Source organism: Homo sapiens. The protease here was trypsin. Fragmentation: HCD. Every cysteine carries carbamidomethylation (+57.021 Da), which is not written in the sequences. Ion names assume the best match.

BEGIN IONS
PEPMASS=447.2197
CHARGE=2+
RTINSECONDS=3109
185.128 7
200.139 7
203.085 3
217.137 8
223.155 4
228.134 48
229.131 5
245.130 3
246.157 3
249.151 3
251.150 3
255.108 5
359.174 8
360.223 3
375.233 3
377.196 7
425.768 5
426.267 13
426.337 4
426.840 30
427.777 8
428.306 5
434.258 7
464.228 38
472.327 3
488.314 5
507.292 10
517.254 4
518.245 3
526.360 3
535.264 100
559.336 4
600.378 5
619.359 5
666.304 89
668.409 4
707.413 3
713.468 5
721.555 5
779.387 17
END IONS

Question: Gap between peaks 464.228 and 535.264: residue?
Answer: A residue mass of 71.037, that of alanine (A), matches the observed gap of 71.036.

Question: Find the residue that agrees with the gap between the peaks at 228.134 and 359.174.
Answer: Observed 131.040, residue mass 131.040, matched to methionine (M).

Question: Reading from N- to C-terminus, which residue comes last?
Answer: Arginine, written R.

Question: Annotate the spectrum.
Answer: y2 = 246.157, y3 = 377.196, y4 = 464.228, y5 = 535.264, y6 = 666.304, y7 = 779.387, b2 = 228.134, b3 = 359.174, y2-NH3 = 229.131, a2 = 200.139, MA internal = 203.085, LM-CO internal = 217.137, LM internal = 245.130

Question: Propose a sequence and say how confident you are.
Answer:
1. [Carbamyl]-ALMASMAR: 99%

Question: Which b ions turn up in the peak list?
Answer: b2 and b3.

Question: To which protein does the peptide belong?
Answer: Melanoma-associated antigen D2 (MAGED2, Q9UNF1), residues 208 to 215.

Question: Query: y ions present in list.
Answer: y2, y3, y4, y5, y6 and y7.

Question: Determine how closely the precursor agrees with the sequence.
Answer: The error is -1.2 ppm relative to the theoretical m/z of 447.2202.